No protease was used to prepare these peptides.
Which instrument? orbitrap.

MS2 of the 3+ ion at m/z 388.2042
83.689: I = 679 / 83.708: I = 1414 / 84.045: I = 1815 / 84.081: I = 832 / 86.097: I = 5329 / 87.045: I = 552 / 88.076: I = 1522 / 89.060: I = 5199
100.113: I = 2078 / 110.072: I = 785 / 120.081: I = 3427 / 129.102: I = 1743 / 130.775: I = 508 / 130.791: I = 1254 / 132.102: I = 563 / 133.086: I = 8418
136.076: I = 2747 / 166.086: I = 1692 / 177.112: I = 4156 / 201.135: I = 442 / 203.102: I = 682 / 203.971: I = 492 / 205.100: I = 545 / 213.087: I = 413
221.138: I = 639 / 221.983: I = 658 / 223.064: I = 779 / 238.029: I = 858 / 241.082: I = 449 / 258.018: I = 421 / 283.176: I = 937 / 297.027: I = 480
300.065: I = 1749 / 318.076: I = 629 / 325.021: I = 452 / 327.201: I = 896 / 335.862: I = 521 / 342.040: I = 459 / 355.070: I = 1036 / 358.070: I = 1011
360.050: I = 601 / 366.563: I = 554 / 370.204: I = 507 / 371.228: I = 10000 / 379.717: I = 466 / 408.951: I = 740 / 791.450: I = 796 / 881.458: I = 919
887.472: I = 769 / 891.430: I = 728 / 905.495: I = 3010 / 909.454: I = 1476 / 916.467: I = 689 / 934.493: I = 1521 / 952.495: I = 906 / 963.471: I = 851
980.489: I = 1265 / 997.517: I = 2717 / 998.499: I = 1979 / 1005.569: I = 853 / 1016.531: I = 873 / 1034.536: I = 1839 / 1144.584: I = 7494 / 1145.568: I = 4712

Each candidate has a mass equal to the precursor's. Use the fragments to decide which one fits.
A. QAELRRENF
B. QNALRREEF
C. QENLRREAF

Answer: C, QENLRREAF. Matched b and y ion counts: 3 for A, 3 for B and 5 for C.

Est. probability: 0.98
Marked peaks:
mz,ion
166.086,y(1) +F
791.450,y(6)
905.495,y(7) +N
1034.536,y(8) +E
997.517,b(8)
1016.531,y(8)-H2O
241.082,b(2)-NH3
909.454,b(7)-NH3
980.489,b(8)-NH3
84.045,imm(E-H2O)
86.097,imm(L/I)
120.081,imm(F)